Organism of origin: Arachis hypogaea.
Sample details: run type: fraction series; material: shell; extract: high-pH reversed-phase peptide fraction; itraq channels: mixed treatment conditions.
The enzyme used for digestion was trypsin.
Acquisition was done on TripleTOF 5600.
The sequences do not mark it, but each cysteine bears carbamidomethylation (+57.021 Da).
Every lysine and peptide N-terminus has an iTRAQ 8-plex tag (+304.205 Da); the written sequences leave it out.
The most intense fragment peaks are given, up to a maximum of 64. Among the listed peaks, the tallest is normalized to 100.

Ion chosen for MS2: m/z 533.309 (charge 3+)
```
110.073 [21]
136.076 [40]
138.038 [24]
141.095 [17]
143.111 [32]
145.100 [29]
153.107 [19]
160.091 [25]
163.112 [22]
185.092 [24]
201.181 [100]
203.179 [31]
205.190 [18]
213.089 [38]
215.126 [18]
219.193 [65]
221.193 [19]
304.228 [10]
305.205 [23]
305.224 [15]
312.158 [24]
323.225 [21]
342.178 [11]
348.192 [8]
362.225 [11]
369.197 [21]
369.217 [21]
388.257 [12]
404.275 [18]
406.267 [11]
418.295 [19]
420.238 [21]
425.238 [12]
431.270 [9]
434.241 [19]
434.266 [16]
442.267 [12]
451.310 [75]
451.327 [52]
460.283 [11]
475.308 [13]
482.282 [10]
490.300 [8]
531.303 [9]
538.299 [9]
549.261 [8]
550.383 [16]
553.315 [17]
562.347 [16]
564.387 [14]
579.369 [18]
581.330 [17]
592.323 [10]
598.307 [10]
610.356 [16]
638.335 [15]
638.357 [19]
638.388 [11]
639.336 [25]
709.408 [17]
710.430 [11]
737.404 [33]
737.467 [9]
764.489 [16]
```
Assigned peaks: 451.310 = y1 +K | 550.383 = y2 +V | 764.489 = y4 +DV | 431.270 = y5^2 +P | 434.266 = b1 +E | 581.330 = b2 +F | 638.335 = b3 +G | 737.404 = b4 +V | 406.267 = a1 | 553.315 = a2 | 610.356 = a3 | 709.408 = a4
Proposed peptide: EFGVPDVVK
Confidence in the match: secure, 99%
Calculated mass: 1596.9337 Da
Measured neutral mass: 1596.905 Da